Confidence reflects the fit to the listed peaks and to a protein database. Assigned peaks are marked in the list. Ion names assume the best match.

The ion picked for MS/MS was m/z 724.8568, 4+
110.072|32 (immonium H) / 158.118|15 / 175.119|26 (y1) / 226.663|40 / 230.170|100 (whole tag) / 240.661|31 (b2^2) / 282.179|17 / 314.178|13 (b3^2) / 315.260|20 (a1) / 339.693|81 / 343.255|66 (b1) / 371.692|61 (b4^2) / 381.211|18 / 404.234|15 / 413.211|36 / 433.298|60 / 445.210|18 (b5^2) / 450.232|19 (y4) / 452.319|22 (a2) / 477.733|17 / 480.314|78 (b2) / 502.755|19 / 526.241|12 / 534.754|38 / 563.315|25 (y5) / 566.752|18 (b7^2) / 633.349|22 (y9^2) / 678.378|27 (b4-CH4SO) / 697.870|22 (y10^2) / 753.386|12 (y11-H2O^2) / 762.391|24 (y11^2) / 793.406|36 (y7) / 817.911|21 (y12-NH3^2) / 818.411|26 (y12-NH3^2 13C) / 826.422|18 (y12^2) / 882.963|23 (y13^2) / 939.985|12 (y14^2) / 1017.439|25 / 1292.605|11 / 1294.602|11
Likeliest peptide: [TMT6plex]-LHM[Oxidation]DM[Oxidation]ENLQEEK[TMT6plex]DTEISSTR
How sure: 99%
Modified residues: a TMT 6/10/11-plex tag on the N-terminus, oxidation on M3, oxidation on M5 and a TMT 6/10/11-plex tag on K12 | Molecular formula: C113[13C]8H200N30[15N]2O45S2 | Share of listed intensity explained: 65% | Bonds covered: 15 of 19 | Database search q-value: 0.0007 | Protein: Sarcolemmal membrane-associated protein (Slmap, Q3URD3) | Position in protein: 572-591 | Order not shown by the fragments: K12-D13, T14-E15, S17-T19

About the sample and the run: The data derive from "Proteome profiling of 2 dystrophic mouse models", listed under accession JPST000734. Species of origin: Mus musculus. Recorded for this sample: strain: C57BL/6 background; material: tibialis anterior muscle; health: mixed: healthy and Duchenne muscular dystrophy models; time: 80 weeks of age; multiplexed genotypes: wild type, mdx, mdx52 (3 mice each); fraction: IEF fraction 43. Peptides were produced with trypsin as the protease. Data were collected with HCD fragmentation on Q Exactive.